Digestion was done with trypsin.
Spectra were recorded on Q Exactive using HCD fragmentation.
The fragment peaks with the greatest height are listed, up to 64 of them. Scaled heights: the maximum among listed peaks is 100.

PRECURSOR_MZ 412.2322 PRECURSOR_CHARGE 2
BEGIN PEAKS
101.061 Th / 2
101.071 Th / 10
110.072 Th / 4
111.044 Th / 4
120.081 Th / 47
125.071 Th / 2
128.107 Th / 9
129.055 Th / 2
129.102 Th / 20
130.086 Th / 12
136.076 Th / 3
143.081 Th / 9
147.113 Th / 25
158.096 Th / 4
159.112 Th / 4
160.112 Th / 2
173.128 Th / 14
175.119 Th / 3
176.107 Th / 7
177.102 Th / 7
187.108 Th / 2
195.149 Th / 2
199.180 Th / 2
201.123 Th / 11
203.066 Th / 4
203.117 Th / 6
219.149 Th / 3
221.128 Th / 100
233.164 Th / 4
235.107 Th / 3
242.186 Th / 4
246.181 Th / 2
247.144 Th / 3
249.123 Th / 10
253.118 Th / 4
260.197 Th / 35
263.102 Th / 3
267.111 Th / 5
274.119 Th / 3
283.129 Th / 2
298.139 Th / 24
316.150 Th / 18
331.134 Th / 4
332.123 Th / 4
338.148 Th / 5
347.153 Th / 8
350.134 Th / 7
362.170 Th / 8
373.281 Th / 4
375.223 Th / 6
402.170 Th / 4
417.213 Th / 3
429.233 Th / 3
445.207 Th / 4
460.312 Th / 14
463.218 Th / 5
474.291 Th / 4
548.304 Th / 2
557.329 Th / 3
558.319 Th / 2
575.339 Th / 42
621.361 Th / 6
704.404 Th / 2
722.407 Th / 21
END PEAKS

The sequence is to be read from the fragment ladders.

Neutral precursor mass: 822.450 Da, from m/z 412.2322 at charge 2+.

y ladder, read from the C-terminal end, beginning with water plus a proton (19.018):
y1 147.113: +128.095 = K
y2 260.197: +113.084 = L/I
y3 373.281: +113.084 = L/I
y4 460.312: +87.031 = S
y5 575.339: +115.027 = D
y6 722.407: +147.068 = F
From the last y ion up to MH+: 101.05 = T

We match the spectrum to TFDSLLK, calculated mass 822.449 Da. Telling L from I takes more than these masses.

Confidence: 99%
Annotated peaks: 221.128 a2; 120.081 imm(F); 575.339 y5; 260.197 y2; 147.113 y1; 298.139 internal DSL-H2O; 722.407 y6; 129.102 y1-H2O; 316.150 internal DSL; 173.128 internal SL-CO; 460.312 y4; 130.086 y1-NH3; 201.123 internal SL; 249.123 b2; 350.134 internal FDS; 463.218 internal FDSL; 242.186 y2-H2O; 332.123 internal FDS-H2O; 203.066 internal DS; 373.281 y3; 263.102 internal FD; 235.107 internal FD-CO; 429.233 internal DSLL; 557.329 y5-H2O